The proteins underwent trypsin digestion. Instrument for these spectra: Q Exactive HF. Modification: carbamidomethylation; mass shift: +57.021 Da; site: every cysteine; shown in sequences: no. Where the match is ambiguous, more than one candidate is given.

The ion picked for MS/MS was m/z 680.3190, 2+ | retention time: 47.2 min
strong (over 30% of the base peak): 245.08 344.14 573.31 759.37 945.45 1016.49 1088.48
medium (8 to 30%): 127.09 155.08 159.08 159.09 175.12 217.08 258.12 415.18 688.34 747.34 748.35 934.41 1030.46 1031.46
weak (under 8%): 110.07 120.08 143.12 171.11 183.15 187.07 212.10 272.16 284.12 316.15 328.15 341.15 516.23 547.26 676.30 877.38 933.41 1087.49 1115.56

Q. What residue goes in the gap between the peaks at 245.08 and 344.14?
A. That is a gap of 99.06, so it matches valine (V) (residue mass 99.07).

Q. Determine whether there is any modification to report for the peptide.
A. No.

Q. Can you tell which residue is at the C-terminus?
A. R = arginine.

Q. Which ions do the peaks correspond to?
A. 143.12 -> int VA-CO, 159.09 -> Imm-W, 171.11 -> int VA, 175.12 -> y1, 187.07 -> int AD, 217.08 -> a2, 245.08 -> b2, 258.12 -> int AW, 316.15 -> a3, 344.14 -> b3, 415.18 -> b4, 573.31 -> y5, 688.34 -> y6, 759.37 -> y7, 945.45 -> y8, 1016.49 -> y9, 1115.56 -> y10

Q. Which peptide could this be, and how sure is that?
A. DEVAWADANNVR (99%)
Another precursor seems to contribute: TGLGPGEAEAWDR (2+, m/z 679.82): 159.08 -> b2, 272.16 -> b3, 547.26 -> y4, 676.30 -> y5, 747.34 -> y6, 933.41 -> y8, 1030.46 -> y9